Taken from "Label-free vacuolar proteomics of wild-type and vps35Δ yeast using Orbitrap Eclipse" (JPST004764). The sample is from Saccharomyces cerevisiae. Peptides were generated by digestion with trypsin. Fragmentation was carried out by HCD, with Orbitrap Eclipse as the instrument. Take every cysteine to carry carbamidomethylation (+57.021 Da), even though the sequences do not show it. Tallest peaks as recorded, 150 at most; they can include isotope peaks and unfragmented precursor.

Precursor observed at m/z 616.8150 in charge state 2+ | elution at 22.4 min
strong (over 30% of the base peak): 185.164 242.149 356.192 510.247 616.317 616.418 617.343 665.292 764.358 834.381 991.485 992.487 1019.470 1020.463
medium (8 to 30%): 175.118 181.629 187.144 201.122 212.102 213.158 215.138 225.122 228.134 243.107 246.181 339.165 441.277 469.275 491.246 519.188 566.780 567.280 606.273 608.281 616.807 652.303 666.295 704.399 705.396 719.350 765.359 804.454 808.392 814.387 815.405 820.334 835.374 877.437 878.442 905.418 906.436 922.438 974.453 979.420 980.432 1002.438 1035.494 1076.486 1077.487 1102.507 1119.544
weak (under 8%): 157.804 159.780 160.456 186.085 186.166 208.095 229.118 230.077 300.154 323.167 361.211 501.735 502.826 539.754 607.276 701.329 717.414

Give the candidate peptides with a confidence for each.
IQNIVGSCDVK - firm, 99%

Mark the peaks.
225.12 (b2-NH3), 228.13 (NI internal), 242.15 (b2), 243.11 (QN internal), 246.18 (y2), 339.17 (b3-NH3), 356.19 (b3), 361.21 (y3), 469.28 (b4), 665.29 (y6), 666.30 (y6 isotope), 764.36 (y7), 765.36 (y7 isotope), 877.44 (y8), 878.44 (y8 isotope), 974.45 (y9-NH3), 991.49 (y9), 992.49 (y9 isotope), 1102.51 (y10-NH3), 1119.54 (y10)
Likely co-fragmented peptide: VLNADLDGETGK (2+), giving 213.16 (b2), 491.25 (y5), 606.27 (y6), 719.35 (y7), 834.38 (y8), 905.42 (y9)